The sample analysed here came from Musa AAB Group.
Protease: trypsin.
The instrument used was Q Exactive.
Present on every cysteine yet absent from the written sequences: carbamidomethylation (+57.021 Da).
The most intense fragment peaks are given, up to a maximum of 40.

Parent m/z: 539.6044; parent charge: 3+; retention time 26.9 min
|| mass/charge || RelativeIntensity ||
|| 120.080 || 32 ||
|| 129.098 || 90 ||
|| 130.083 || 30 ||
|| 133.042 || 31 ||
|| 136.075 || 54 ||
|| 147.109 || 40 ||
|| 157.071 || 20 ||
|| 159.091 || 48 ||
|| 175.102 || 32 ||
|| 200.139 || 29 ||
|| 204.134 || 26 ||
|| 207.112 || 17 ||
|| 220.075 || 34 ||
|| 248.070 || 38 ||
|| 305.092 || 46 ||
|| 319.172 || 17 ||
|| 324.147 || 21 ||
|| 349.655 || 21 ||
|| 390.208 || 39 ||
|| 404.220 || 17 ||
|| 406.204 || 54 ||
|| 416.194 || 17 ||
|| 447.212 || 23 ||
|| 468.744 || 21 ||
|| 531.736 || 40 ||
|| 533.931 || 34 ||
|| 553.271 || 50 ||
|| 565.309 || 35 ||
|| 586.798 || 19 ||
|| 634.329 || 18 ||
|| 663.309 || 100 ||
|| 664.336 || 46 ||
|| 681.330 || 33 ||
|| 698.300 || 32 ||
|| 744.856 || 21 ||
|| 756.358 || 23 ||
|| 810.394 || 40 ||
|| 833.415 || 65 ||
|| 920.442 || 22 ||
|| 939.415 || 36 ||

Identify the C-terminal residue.
Arginine [R].

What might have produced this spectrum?
KLDAHIEEQFSSGR
ID confidence: near certain

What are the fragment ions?
120.080 -> F immonium | 319.172 -> y_3 | 404.220 -> b_7²⁺ | 406.204 -> y_4 | 468.744 -> b_8²⁺ | 533.931 -> prec-NH3³⁺ | 553.271 -> y_5 | 565.309 -> b_5 | 681.330 -> y_6 | 744.856 -> y_13²⁺ | 939.415 -> y_8

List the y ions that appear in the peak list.
y3, y4, y5, y6, y8 and y13.

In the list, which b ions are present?
b5, b7 and b8.

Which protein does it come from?
40S ribosomal protein S8 (GSMUA_225400.1, A0A804KGU8, Musa acuminata), residues 166 to 179.